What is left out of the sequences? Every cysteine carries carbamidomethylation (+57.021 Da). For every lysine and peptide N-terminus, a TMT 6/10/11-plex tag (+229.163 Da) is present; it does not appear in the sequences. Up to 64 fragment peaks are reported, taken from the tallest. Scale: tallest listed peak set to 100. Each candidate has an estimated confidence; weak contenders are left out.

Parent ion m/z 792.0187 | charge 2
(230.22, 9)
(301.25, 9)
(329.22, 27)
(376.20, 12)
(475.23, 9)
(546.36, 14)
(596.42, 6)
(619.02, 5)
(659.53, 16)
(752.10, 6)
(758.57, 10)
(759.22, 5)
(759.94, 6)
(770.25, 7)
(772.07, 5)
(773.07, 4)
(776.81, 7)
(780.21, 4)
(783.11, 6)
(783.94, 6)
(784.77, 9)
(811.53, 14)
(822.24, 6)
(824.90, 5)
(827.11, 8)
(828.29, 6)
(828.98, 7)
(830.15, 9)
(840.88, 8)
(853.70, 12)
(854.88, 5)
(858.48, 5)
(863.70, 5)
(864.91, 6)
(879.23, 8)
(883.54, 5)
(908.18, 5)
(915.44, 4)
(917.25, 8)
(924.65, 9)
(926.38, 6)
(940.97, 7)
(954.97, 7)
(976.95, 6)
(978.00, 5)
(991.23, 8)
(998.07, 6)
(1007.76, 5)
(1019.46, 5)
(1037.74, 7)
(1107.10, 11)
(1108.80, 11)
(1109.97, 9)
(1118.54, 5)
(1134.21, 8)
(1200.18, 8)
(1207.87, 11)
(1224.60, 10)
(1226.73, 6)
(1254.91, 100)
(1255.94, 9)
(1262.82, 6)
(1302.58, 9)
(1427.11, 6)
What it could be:
#1 VPLTNAVLAVK (firm)
Chemical formula: C68[13C]8H133N15[15N]2O18
Bond coverage: 6 of 10
Organism: Homo sapiens
Explained peaks:
(230.22, 9) "none"
(301.25, 9) "a1+"
(329.22, 27) "b1+"
(376.20, 12) "y1+"
(475.23, 9) "y2+"
(546.36, 14) "y3+"
(596.42, 6) "none"
(619.02, 5) "none"
(659.53, 16) "y4+"
(752.10, 6) "none"
(758.57, 10) "y5+"
(759.22, 5) "none"
(759.94, 6) "none"
(770.25, 7) "none"
(772.07, 5) "none"
(773.07, 4) "none"
(776.81, 7) "none"
(780.21, 4) "none"
(783.11, 6) "prec-H2O++"
(783.94, 6) "none"
(784.77, 9) "none"
(811.53, 14) "none"
(822.24, 6) "none"
(824.90, 5) "none"
(827.11, 8) "none"
(828.29, 6) "none"
(828.98, 7) "none"
(830.15, 9) "none"
(840.88, 8) "none"
(853.70, 12) "none"
(854.88, 5) "none"
(858.48, 5) "none"
(863.70, 5) "none"
(864.91, 6) "none"
(879.23, 8) "none"
(883.54, 5) "none"
(908.18, 5) "none"
(915.44, 4) "none"
(917.25, 8) "none"
(924.65, 9) "b7+"
(926.38, 6) "none"
(940.97, 7) "none"
(954.97, 7) "none"
(976.95, 6) "none"
(978.00, 5) "none"
(991.23, 8) "none"
(998.07, 6) "none"
(1007.76, 5) "none"
(1019.46, 5) "none"
(1037.74, 7) "b8+"
(1107.10, 11) "none"
(1108.80, 11) "b9+"
(1109.97, 9) "b9+ isotope"
(1118.54, 5) "none"
(1134.21, 8) "none"
(1200.18, 8) "none"
(1207.87, 11) "b10+"
(1224.60, 10) "none"
(1226.73, 6) "none"
(1254.91, 100) "y10+"
(1255.94, 9) "y10+ isotope"
(1262.82, 6) "none"
(1302.58, 9) "none"
(1427.11, 6) "none"

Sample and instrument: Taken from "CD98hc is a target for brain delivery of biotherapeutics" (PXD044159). This one is from Homo sapiens. Digestion protease: trypsin. MS/MS on Orbitrap Fusion, fragmentation by CID. Fragments were measured at unit resolution, so match them within 0.5 m/z.